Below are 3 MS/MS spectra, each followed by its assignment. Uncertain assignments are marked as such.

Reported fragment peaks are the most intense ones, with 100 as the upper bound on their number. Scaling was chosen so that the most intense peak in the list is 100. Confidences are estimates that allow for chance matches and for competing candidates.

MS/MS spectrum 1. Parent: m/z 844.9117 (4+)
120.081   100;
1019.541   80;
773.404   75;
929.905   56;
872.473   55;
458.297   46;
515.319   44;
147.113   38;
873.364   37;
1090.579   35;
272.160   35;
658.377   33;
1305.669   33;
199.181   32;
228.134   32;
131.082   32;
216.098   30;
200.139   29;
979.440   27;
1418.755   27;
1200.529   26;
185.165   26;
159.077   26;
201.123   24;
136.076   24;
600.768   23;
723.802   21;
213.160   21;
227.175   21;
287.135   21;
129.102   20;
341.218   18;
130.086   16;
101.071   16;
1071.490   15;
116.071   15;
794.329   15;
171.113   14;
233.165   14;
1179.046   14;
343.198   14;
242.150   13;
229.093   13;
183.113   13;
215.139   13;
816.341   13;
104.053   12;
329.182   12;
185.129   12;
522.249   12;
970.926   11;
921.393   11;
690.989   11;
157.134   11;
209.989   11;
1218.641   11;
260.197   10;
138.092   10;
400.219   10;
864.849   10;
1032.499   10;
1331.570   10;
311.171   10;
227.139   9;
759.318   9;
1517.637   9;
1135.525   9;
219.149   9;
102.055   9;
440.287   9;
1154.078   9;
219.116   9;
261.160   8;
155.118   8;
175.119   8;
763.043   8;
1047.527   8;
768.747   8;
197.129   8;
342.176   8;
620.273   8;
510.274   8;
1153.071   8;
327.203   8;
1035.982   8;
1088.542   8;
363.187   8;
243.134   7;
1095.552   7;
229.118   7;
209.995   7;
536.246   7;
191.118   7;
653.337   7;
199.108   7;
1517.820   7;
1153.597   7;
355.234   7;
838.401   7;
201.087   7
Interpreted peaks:
  147.11 y1 +K
  260.20 y2 +L
  458.30 y4 +PT
  515.32 y5 +G
  159.08 b2 +SA
  272.16 b3 +I
  343.20 b4 +A
  1071.49 b10
  536.25 b10^2
  1200.53 b11 +E
  600.77 b11^2
  1331.57 b12 +M
  723.80 b13^2 +D
  1517.64 b14 +A
  759.32 b14^2
  816.34 b15^2 +N
  129.10 y1-18
  130.09 y1-17
  440.29 y4-18
  131.08 a2
  102.06 imm E
  104.05 imm M
  120.08 imm F
  136.08 imm Y
Putative IDs:
  SAIANAEHNYEMDANKLVISQ[+0.9840]AFVDEGPTLK (confidence 0.60)
  SAIANAEHNYEMDAN[+0.9840]KLVISQAFVDEGPTLK (confidence 0.20)
  SAIANAEHNYEMDANKLVISQAFVDEGPTLK isolated at M+1 (confidence 0.05)

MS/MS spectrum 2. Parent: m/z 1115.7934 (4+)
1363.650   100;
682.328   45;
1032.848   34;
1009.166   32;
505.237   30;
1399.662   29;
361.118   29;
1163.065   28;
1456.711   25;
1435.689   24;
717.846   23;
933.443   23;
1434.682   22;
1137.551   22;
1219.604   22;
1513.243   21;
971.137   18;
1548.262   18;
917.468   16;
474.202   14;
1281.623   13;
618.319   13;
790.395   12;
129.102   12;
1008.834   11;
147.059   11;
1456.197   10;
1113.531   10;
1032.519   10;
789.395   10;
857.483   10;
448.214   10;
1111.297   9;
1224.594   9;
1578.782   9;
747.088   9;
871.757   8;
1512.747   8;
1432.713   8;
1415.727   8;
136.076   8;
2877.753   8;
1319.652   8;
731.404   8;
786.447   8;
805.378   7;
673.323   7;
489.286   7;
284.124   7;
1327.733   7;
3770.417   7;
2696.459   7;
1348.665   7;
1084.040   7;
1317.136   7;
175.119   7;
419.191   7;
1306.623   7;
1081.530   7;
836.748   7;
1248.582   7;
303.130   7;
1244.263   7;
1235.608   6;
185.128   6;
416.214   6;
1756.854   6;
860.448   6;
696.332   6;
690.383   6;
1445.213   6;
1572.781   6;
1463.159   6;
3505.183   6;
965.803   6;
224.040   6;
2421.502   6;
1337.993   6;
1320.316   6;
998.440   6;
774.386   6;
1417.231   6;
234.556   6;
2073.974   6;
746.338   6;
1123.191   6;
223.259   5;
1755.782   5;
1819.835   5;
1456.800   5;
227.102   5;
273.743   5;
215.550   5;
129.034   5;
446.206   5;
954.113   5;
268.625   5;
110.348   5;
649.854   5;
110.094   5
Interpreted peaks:
  175.12 y1 +R
  448.21 y4 +GSE
  505.24 y5 +G
  618.32 y6 +I
  731.40 y7 +I
  860.45 y8 +E
  917.47 y9 +G
  1137.55 y11 +GY
  1363.65 y13 +PE
  682.33 y13^2
  1434.68 y14 +A
  717.85 y14^2
  774.39 y15^2 +I
  690.38 b6
  1113.53 b19^2
  1163.07 b20^2 +V
  1219.60 b21^2 +L
  1306.62 b22^2 +C[+71.0371]
  1399.66 b24^2 +AD
  933.44 b24^3
  1456.20 b25^2 +L
  971.14 b25^3
  1512.75 b26^2 +I
  1008.83 b26^3
  1548.26 b27^2 +A
  1032.52 b27^3
  1248.58 y12-18
  673.32 y13-18^2
  185.13 internal IA
  227.10 internal PE
  284.12 internal PEG
  361.12 internal C[+71.0371]AD
  474.20 internal LC[+71.0371]AD
  136.08 imm Y
  1009.17 b26^3 13C
  1032.85 b27^3 13C
  1435.69 y14 13C
  1456.71 b25^2 13C
  1513.24 b26^2 13C
Putative IDs:
  YPTSLKPFYMQPASDREDVVLC[+71.0371]ADLIAPEGYGEIIGGSER isolated at M+2 (confidence 0.90)

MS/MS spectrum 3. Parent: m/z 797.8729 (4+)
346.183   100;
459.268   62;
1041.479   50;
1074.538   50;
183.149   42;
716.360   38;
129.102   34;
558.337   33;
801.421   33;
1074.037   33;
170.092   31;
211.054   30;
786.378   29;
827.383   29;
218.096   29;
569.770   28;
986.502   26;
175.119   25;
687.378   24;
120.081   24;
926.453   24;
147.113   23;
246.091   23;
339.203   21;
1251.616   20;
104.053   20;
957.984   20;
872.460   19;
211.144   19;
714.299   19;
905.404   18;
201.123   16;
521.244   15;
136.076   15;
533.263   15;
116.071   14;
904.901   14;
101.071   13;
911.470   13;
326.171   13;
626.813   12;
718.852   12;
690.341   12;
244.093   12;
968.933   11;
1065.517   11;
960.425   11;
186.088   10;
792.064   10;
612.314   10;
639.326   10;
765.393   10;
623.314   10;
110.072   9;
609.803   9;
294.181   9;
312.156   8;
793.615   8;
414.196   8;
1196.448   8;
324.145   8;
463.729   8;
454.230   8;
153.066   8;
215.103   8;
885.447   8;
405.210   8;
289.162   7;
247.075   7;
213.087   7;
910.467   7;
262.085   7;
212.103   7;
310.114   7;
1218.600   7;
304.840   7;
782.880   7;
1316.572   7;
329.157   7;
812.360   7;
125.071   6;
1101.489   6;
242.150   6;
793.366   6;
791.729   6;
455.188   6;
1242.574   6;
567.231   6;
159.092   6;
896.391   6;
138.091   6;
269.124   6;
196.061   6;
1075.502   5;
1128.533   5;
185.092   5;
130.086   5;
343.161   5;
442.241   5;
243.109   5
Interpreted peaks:
  175.12 y1 +R
  289.16 y2 +N
  346.18 y3 +G
  459.27 y4 +I
  558.34 y5 +V
  687.38 y6 +E
  801.42 y7 +N
  872.46 y8 +A
  986.50 y9 +N
  812.36 y15^2
  904.90 y18^2 +GGA
  968.93 y19^2 +Q
  324.15 b2 +WH
  567.23 b4 +DQ
  714.30 b5 +F
  827.38 b6 +I
  414.20 b6^2
  926.45 b7 +V
  463.73 b7^2
  1041.48 b8 +D
  521.24 b8^2
  569.77 b9^2 +P
  1251.62 b10 +I
  690.34 b11^2 +Q
  718.85 b12^2 +G
  782.88 b14^2 +GA
  1101.49 b20^2
  329.16 y3-17
  442.24 y4-17
  896.39 y18-17^2
  960.43 y19-17^2
  793.37 p-17^4
  183.15 internal PI-28
  185.09 internal DP-28
  186.09 internal QG
  211.14 internal PI
  213.09 internal DP
  215.10 internal VD
  218.10 internal MN-28
  242.15 internal IQ
  243.11 internal QGG
  244.09 internal DQ
  246.09 internal MN
  262.09 internal NM[+15.9949]
  312.16 internal VDP
  326.17 internal DPI
  339.20 internal PIQ
  343.16 internal NEV
  454.23 internal DPIQ
  101.07 imm Q
  104.05 imm M
  110.07 imm H
  120.08 imm F
  159.09 imm W
  793.62 p-17^4 13C
  905.40 y18^2 13C
Putative IDs:
  WHDQFIVDPIQGGAGTSMNM[+15.9949]NANEVIGNR isolated at M+1 (confidence 0.60)
  WHDQFIVDPIQGGAGTSM[+15.9949]NMNANEVIGNR isolated at M+1 (confidence 0.35)

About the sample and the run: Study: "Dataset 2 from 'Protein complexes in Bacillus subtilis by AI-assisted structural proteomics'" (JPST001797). The sample was prepared from Bacillus subtilis subsp. subtilis str. 168. The digesting enzyme was trypsin. The experiment used Q Exactive HF as its mass spectrometer.